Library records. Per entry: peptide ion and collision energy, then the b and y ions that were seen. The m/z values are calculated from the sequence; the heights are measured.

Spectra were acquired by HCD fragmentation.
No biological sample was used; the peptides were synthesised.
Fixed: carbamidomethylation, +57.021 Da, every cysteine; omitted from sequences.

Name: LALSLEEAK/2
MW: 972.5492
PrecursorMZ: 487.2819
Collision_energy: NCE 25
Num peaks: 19
147.113 2 y1
185.128 100 b2
218.150 7 y2
295.163 1 y5²⁺
298.213 12 b3
338.679 1 y6²⁺
347.193 4 y3
385.245 5 b4
395.221 26 y7²⁺
430.740 1 y8²⁺
476.235 9 y4
498.329 1 b5
589.319 15 y5
627.371 1 b6
676.351 49 y6
756.414 1 b7
789.435 77 y7
827.451 1 b8
860.472 25 y8

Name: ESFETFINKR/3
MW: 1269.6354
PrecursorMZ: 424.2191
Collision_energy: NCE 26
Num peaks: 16
175.119 5 y1
209.132 2 y3²⁺
217.082 3 b2
265.674 6 y4²⁺
303.214 3 y2
339.208 27 y5²⁺
364.150 1 b3
389.732 100 y6²⁺
417.257 23 y3
454.253 100 y7²⁺
527.788 73 y8²⁺
530.341 30 y4
571.304 22 y9²⁺
677.409 14 y5
778.457 16 y6
907.500 4 y7

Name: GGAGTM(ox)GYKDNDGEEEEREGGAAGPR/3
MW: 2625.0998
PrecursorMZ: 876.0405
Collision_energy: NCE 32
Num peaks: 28
175.119 3 y1
186.087 5 b3
243.109 7 b4
272.172 3 y2
329.193 2 y3
344.156 6 b5
400.230 3 y4
435.731 12 y9²⁺
500.252 24 y10²⁺
528.289 3 y6
564.773 11 y11²⁺
585.310 11 y7
629.295 18 y12²⁺
711.277 2 b8
714.353 7 y8
722.327 100 y14²⁺
779.840 10 y15²⁺
836.862 44 y16²⁺
894.375 52 y17²⁺
954.399 4 b10
958.422 47 y18²⁺
1039.954 16 y19²⁺
1068.465 59 y20²⁺
1128.539 2 y11
1141.983 8 y21²⁺
1183.468 7 b12
1192.506 3 y22²⁺
1443.646 2 y14

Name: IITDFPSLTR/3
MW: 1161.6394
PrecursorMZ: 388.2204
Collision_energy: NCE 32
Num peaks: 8
175.119 64 y1
227.175 30 b2
276.167 13 y2
476.283 23 y4
573.336 100 y5
590.318 12 b5
720.404 33 y6
835.431 15 y7

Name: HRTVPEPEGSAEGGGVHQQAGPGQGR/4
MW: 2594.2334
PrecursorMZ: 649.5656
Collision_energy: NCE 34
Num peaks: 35
175.119 5 y1
232.140 9 y2
360.693 43 b6²⁺
409.219 22 b7²⁺
417.220 4 y4
473.741 32 b8²⁺
494.283 10 b4
502.251 20 b9²⁺
514.273 16 y5
518.258 26 y10²⁺
545.767 22 b10²⁺
567.792 4 y11²⁺
571.295 37 y6
581.286 18 b11²⁺
596.302 6 y12²⁺
624.813 34 y13²⁺
625.961 52 y20³⁺
642.332 29 y7
645.807 22 b12²⁺
653.324 87 y14²⁺
717.845 57 y15²⁺
720.379 100 b6
731.339 13 b15²⁺
753.364 48 y16²⁺
770.390 38 y8
796.880 25 y17²⁺
825.391 67 y18²⁺
849.403 5 b17²⁺
889.912 18 y19²⁺
898.449 28 y9
938.438 30 y20²⁺
946.474 10 b8
1003.496 10 b9
1035.508 19 y10
1305.641 4 y14

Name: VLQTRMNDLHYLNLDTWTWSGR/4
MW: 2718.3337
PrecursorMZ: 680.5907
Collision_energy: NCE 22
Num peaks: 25
175.119 2 y1
213.160 6 b2
232.140 9 y2
253.130 9 y4²⁺
303.653 22 y5²⁺
319.172 27 y3
396.693 22 y6²⁺
447.217 8 y7²⁺
505.252 86 y4
606.299 100 y5
609.645 12 b15³⁺
643.328 20 b16³⁺
686.346 6 b11²⁺
705.354 6 b17³⁺
739.037 15 b18³⁺
792.379 20 y6
799.909 16 b13²⁺
836.401 4 y20³⁺
856.451 11 b14²⁺
893.426 11 y7
913.965 52 b15²⁺
958.477 5 b8
964.488 68 b16²⁺
1057.528 14 b17²⁺
1108.052 8 b18²⁺

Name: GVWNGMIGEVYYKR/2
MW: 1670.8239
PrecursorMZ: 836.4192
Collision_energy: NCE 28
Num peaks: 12
175.119 35 y1
303.214 13 y2
608.313 14 y10²⁺
629.341 20 y4
665.335 19 y11²⁺
758.365 72 b7
758.374 72 y12²⁺
914.473 100 y7
1027.557 66 y8
1158.598 16 y9
1215.619 48 y10
1329.662 34 y11

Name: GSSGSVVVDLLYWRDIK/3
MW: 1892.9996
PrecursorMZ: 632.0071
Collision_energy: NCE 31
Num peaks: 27
145.061 28 b2
147.113 23 y1
232.093 10 b3
260.197 70 y2
289.114 2 b4
375.224 6 y3
376.146 3 b5
440.737 3 y6²⁺
475.215 2 b6
497.279 5 y7²⁺
531.325 12 y4
553.821 18 y8²⁺
611.335 19 y9²⁺
660.869 57 y10²⁺
710.403 100 y11²⁺
717.404 32 y5
759.938 43 y12²⁺
803.454 32 y13²⁺
831.964 52 y14²⁺
875.480 58 y15²⁺
880.468 68 y6
993.552 28 y7
1106.636 16 y8
1177.610 7 b12
1221.663 32 y9
1320.731 19 y10
1419.799 6 y11

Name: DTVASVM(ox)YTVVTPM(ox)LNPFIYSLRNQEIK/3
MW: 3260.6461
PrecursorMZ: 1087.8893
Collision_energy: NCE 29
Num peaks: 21
147.113 11 y1
217.082 14 b2
260.197 11 y2
316.150 34 b3
387.187 27 b4
474.219 9 b5
573.288 16 b6
987.558 12 y8
990.025 100 y16²⁺
1040.548 89 y17²⁺
1090.083 78 y18²⁺
1139.617 30 y19²⁺
1150.621 22 y9
1190.141 58 y20²⁺
1271.672 53 y21²⁺
1345.190 42 y22²⁺
1394.724 17 y23²⁺
1438.240 12 y24²⁺
1473.759 12 y25²⁺
1507.827 26 y12
1621.870 12 y13

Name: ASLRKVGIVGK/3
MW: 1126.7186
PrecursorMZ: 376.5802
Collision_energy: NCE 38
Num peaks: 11
147.113 38 y1
159.076 9 b2
204.134 100 y2
303.203 37 y3
428.262 11 b4
473.308 15 y5
528.848 7 y10²⁺
556.357 27 b5
572.377 5 y6
655.425 4 b6
712.446 14 b7

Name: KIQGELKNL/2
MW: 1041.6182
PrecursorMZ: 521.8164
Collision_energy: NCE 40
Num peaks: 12
132.102 96 y1
242.186 100 b2
246.145 42 y2
370.245 28 b3
374.240 60 y3
456.269 19 b8²⁺
487.324 13 y4
556.309 60 b5
669.393 61 b6
673.388 18 y6
797.488 31 b7
801.446 20 y7

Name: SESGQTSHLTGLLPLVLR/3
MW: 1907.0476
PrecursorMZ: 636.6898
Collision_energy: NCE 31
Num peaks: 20
175.119 10 y1
217.082 37 b2
288.203 6 y2
299.208 31 y5²⁺
304.114 3 b3
387.271 7 y3
500.355 10 y4
543.247 3 b11²⁺
597.408 100 y5
616.398 5 y11²⁺
659.914 5 y12²⁺
710.492 11 y6
802.978 9 y15²⁺
846.494 62 y16²⁺
880.598 17 y8
981.646 16 y9
1085.486 6 b11
1094.730 9 y10
1198.570 13 b12
1311.654 2 b13

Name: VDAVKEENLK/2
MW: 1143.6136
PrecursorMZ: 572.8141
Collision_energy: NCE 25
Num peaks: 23
147.113 16 y1
215.103 21 b2
260.197 6 y2
286.140 40 b3
374.240 6 y3
380.714 7 y6²⁺
385.208 15 b4
430.248 8 y7²⁺
443.219 2 b8²⁺
465.766 100 y8²⁺
499.761 1 b9²⁺
503.282 8 y4
513.303 1 b5
523.280 57 y9²⁺
632.325 28 y5
642.346 5 b6
760.420 57 y6
771.388 5 b7
859.488 15 y7
885.431 10 b8
930.525 17 y8
998.515 11 b9
1045.552 6 y9

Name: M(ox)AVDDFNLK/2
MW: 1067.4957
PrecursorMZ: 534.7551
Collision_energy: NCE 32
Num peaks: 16
147.113 27 y1
219.080 69 b2
260.197 17 y2
261.158 1 y4²⁺
318.148 39 b3
374.240 19 y3
425.719 2 y7²⁺
433.175 2 b4
521.308 34 y4
548.202 3 b5
636.335 30 y5
695.271 1 b6
751.362 100 y6
809.313 1 b7
850.430 77 y7
921.468 29 y8